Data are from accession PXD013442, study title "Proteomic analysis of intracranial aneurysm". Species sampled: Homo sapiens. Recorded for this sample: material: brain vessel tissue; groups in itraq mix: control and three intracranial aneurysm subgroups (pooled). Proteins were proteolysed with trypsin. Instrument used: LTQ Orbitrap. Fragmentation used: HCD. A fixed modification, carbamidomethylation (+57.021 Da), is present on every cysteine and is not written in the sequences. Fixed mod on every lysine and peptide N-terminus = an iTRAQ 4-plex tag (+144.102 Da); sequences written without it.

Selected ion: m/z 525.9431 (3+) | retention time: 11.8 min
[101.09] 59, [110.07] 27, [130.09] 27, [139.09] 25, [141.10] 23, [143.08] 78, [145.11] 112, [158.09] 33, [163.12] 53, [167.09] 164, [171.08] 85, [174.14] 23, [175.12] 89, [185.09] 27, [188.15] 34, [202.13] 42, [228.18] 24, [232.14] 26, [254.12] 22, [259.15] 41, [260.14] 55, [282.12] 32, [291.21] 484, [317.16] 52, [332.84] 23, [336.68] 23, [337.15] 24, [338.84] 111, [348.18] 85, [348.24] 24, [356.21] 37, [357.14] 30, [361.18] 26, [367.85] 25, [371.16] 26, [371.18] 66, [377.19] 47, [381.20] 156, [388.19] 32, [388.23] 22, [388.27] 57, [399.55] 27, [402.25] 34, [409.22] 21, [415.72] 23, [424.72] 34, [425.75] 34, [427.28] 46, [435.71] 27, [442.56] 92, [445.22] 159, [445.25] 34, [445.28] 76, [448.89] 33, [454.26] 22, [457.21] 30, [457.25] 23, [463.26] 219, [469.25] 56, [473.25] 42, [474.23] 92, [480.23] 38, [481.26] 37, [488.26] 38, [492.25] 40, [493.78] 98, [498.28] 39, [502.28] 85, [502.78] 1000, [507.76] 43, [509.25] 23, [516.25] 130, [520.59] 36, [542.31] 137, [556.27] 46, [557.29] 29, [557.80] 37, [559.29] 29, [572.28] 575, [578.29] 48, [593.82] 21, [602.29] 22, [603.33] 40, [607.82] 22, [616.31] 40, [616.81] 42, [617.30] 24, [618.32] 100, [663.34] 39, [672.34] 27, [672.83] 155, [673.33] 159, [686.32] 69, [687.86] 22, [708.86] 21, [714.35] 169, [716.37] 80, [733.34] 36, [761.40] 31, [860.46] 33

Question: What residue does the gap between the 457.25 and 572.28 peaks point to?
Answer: Gap of 115.03 observed, consistent with residue mass 115.03 for aspartate (D).

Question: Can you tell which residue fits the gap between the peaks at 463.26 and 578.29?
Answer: The spacing comes out at 115.03. That corresponds to asparagine (N) with deamidation, residue mass 115.03.

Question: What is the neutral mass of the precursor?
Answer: Neutral mass = 3 × (m/z − 1.00728) = 1574.807 Da.

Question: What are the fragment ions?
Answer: 291.21 y1, 463.26 y3, 578.29 y4, 425.75 y5²⁺, 454.26 y6²⁺, 502.78 y7²⁺, 687.86 y11²⁺, 202.13 b1, 457.25 b4, 572.28 b5, 557.29 b9²⁺, 388.23 y2-H2O, 445.25 y3-H2O, 493.78 y7-H2O²⁺, 174.14 a1, 371.16 internal PTGD, 427.28 internal PGK, 502.28 internal GKN[Deamidated]G, 542.31 internal DPGK, 714.35 internal PGKN[Deamidated]GD, 145.11 intact tag, 557.80 b9²⁺ 13C

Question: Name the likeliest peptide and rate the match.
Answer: GPTGDPGKN[Deamidated]GDK
Probability: 90%